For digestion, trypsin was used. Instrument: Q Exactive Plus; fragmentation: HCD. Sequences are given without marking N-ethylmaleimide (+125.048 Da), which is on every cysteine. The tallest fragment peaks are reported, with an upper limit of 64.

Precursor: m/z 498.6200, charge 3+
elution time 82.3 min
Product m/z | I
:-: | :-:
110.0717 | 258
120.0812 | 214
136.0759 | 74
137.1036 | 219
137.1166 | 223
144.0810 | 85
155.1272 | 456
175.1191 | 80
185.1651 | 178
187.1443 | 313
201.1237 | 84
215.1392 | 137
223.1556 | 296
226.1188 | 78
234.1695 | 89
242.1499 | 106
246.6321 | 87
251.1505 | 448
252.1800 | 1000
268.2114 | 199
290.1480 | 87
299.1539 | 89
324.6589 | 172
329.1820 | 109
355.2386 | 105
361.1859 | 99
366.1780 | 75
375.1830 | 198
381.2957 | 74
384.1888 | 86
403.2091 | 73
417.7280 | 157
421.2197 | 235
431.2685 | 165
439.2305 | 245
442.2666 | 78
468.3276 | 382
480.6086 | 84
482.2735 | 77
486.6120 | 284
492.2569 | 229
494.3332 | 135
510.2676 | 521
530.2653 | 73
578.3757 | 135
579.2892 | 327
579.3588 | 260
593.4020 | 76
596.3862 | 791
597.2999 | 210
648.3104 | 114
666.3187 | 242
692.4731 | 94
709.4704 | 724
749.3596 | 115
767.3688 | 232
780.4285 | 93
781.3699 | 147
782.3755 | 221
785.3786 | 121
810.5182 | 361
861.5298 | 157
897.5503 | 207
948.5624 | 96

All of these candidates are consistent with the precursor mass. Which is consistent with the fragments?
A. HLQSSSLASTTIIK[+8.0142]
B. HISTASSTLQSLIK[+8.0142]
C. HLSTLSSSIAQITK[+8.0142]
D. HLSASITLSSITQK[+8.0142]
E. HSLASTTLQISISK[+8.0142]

Best fit: B
Matched ions (b and y): 4 for A, 15 for B, 3 for C, 2 for D and 6 for E.

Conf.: firm
Fragment matches: 110.0717 imm(H), 137.1166 y1-H2O, 155.1272 y1, 187.1443 internal TL-CO, 201.1237 internal IS, 215.1392 internal TL, 223.1556 a2, 242.1499 internal LQ, 246.6321 b5-H2O++, 251.1505 b2, 268.2114 y2, 290.1480 b6-H2O++, 299.1539 b6++, 329.1820 internal LQS, 355.2386 y6++, 381.2957 y3, 384.1888 b8-H2O++, 421.2197 b4-H2O, 439.2305 b4, 442.2666 internal LQSL, 468.3276 y4, 482.2735 a5, 492.2569 b5-H2O, 510.2676 b5, 578.3757 y5-H2O, 579.2892 b6-H2O, 579.3588 y5-NH3, 596.3862 y5, 597.2999 b6, 666.3187 b7-H2O, 709.4704 y6, 767.3688 b8-H2O, 785.3786 b8, 810.5182 y7, 897.5503 y8